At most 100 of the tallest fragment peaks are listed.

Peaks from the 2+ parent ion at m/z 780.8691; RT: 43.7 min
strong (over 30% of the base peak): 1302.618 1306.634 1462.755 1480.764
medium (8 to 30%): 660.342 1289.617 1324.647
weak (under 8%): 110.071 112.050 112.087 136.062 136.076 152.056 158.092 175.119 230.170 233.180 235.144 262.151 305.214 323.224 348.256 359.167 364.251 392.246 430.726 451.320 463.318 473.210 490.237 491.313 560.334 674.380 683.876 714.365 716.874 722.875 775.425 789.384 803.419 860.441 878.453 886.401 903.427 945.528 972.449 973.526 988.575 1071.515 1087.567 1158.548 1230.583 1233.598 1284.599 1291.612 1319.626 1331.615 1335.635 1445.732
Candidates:
1. [TMTpro]-SVS[Phospho]NEGLNNSR | secure, 99%
Theoretical neutral mass: 1559.7266 Da | Precursor mass error: -1.9 ppm | Share of listed intensity explained: 16% | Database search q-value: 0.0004 | Organism: Rattus norvegicus | Precursor neutral mass: 1559.724 Da | Order taken from the database: G6-L7
Peaks accounted for: 112.09 [R-NH3 immonium]; 158.09 [y1-NH3]; 175.12 [y1]; 262.15 [y2]; 305.21 [cleaved tag]; 359.17 [y3-NH3]; 364.25 [a1]; 392.25 [b1]; 463.32 [a2]; 473.21 [y4-NH3]; 490.24 [y4]; 491.31 [b2]; 560.33 [b3-H3PO4]; 660.34 [y6]; 674.38 [b4-H3PO4]; 789.38 [y7]; 803.42 [b5-H3PO4]; 860.44 [b6-H3PO4]; 886.40 [y8-NH3]; 903.43 [y8]; 972.45 [y9-H3PO4]; 973.53 [b7-H3PO4]; 1087.57 [b8-H3PO4]

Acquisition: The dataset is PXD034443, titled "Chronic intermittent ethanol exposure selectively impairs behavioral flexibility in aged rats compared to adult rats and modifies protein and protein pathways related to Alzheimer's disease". Biological source: Rattus norvegicus. Sample details: material: hippocampus; time: aged (70 weeks old at start); extract: phosphopeptide enrichment; tmt mix: ethanol gavage and water gavage rats; fraction: 4. Digestion was done with trypsin. Spectra from Q Exactive HF.